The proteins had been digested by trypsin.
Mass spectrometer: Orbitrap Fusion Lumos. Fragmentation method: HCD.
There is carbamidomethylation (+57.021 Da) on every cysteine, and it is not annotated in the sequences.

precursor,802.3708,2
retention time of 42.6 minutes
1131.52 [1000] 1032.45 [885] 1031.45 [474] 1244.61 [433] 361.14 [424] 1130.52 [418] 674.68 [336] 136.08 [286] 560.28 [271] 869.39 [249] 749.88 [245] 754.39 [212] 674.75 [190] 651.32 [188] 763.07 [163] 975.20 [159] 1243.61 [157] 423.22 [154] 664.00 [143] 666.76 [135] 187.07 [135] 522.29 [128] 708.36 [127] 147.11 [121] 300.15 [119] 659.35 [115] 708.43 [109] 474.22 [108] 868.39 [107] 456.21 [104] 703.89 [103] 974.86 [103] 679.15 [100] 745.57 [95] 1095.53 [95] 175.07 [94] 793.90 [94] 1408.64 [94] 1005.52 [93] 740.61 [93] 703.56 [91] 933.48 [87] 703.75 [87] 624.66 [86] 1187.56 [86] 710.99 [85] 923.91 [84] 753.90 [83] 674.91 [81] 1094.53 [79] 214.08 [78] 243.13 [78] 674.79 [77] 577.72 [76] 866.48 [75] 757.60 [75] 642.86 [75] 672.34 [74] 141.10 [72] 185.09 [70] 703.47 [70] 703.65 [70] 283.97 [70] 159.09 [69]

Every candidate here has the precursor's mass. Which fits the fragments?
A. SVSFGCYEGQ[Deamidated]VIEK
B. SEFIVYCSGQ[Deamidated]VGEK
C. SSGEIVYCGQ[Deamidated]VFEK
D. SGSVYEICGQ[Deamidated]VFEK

Choose C, SSGEIVYCGQ[Deamidated]VFEK. In terms of matched b and y ions, the counts are 1 for A, 1 for B, 11 for C and 5 for D.

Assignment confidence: secure
Marked peaks:
136.08 imm Y
147.11 y1
175.07 b2
214.08 b3-H2O
300.15 internal GEI
361.14 b4
423.22 y3
456.21 b5-H2O
474.22 b5
522.29 y4
708.36 y6
868.39 y7
1031.45 y8
1130.52 y9
1243.61 y10